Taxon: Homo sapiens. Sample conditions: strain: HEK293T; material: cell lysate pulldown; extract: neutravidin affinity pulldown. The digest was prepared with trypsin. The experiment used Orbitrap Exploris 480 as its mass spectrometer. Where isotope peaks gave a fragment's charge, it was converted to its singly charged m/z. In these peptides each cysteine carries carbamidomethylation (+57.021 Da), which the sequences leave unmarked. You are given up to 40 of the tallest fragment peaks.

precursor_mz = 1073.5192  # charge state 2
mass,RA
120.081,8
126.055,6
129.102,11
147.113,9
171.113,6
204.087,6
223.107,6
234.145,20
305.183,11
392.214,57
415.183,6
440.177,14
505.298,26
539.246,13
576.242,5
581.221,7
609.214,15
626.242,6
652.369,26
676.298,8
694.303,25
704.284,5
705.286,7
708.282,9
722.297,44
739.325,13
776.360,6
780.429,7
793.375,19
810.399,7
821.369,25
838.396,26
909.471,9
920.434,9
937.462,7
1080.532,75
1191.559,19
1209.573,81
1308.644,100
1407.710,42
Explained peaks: 147.113 (y(1)), 234.145 (y(2)), 305.183 (y(3)), 392.214 (y(4)), 505.298 (y(5)), 652.369 (y(6)), 780.429 (y(7)), 909.471 (y(8)), 1080.532 (y(10)), 1209.573 (y(11)), 1308.644 (y(12)), 1407.710 (y(13)), 171.113 (b(2)), 415.183 (b(4)), 626.242 (b(6)), 739.325 (b(7)), 838.396 (b(8)), 937.462 (b(9)), 129.102 (y(1)-H2O), 1191.559 (y(11)-H2O), 609.214 (b(6)-NH3), 722.297 (b(7)-NH3), 821.369 (b(8)-NH3), 920.434 (b(9)-NH3), 810.399 (a(8)), 440.177 (internal DNN(-17.03)I), 120.081 (imm. F)
Plausible peptides: {"LGEDNN(-17.03)IVVEGNEQFISASK": "very low", "LGEDN(-17.03)INVVEGNEQFISASK": "very low", "LGEDNIN(-17.03)VVEGNEQFISASK": "very low"}
Precursor neutral mass: 2145.024 Da